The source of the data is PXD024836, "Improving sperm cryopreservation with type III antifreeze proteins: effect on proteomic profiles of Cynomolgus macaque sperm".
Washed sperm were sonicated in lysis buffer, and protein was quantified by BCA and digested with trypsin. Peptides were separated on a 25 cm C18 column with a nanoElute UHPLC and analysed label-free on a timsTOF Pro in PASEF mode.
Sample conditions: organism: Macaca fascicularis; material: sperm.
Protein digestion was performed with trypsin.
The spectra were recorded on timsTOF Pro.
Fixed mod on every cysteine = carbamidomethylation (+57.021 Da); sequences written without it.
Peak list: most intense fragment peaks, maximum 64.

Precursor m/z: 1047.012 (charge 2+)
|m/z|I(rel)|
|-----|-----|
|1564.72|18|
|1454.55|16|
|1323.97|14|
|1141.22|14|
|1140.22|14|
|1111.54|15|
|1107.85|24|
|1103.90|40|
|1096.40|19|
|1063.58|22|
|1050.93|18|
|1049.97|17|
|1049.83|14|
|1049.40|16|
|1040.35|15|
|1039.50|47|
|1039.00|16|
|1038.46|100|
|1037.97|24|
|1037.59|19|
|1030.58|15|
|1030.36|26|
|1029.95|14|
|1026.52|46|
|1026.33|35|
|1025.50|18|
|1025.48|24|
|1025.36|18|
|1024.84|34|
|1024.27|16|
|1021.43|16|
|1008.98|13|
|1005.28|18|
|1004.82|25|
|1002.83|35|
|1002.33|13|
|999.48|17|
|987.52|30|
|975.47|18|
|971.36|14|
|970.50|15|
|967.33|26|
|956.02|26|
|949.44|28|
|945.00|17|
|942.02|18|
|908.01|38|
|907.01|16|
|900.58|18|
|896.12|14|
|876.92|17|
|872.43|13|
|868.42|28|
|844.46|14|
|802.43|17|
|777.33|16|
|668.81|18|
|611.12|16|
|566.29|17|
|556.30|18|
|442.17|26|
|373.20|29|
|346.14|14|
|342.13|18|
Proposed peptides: unassigned
Neutral mass: 2092.009 Da